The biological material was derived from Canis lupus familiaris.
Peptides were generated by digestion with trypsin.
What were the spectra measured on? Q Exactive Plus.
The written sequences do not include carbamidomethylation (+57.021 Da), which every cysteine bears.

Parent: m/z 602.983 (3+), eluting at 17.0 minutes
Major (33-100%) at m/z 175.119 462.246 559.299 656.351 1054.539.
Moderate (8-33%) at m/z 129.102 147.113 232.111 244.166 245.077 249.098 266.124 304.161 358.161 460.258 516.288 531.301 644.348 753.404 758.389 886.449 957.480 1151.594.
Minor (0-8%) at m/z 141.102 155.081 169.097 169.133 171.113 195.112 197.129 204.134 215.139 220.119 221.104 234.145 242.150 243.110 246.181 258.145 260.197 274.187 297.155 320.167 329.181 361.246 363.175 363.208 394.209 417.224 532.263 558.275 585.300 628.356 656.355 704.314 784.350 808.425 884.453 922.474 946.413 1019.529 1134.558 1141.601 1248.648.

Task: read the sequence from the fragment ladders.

The neutral mass calculated from the precursor m/z 602.983 and charge 3+ is 1805.927 Da.

y series, read from the C-terminus, starting from water plus a proton (19.018):
y1 175.119: +156.101 = R
y2 274.187: +99.068 = V
y4 516.288: +242.101 = a gap, perhaps N + Q
y5 644.348: +128.060 = Q
y6 758.389: +114.041 = N
y7 886.449: +128.060 = Q
y8 957.480: +71.031 = A
y9 1054.539: +97.059 = P
y10 1151.594: +97.055 = P
y11 1248.648: +97.054 = P
From the last y ion to the whole peptide (MH+): 558.29 = an unread stretch

Starting from a proton (1.007), the b series reads from the N-terminus:
b2 266.124: +265.117 = a gap, perhaps H + Q
b3 363.175: +97.051 = P
b4 462.246: +99.071 = V
b5 559.299: +97.053 = P
b6 656.351: +97.052 = P
b7 753.404: +97.053 = P

Putting the steps together: [265.117]PVPPPPAQNQ[242.101]VR. This is not a full sequence.

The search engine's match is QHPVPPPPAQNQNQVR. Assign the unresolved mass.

265.117 = QH (calculated 265.117)
242.101 = NQ (calculated 242.102)
The peptide's calculated mass is 1805.929 Da.

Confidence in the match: 98%
Fragment assignments: 559.299 b5 | 1054.539 y9 | 656.351 b6 | 462.246 b4 | 175.119 y1 | 1151.594 y10 | 758.389 y6 | 886.449 y7 | 531.301 a5 | 249.098 b2-NH3 | 957.480 y8 | 266.124 b2 | 644.348 y5 | 516.288 y4 | 753.404 b7 | 460.258 internal PPPPA | 628.356 a6 | 1248.648 y11 | 197.129 internal PV | 1134.558 y10-NH3 | 243.110 internal QN | 274.187 y2 | 363.175 b3 | 169.133 internal PV-CO | 394.209 internal PPAQ | 320.167 b6-NH3^2 | 195.112 internal PP | 169.097 internal PA | 297.155 internal PAQ | 141.102 internal PA-CO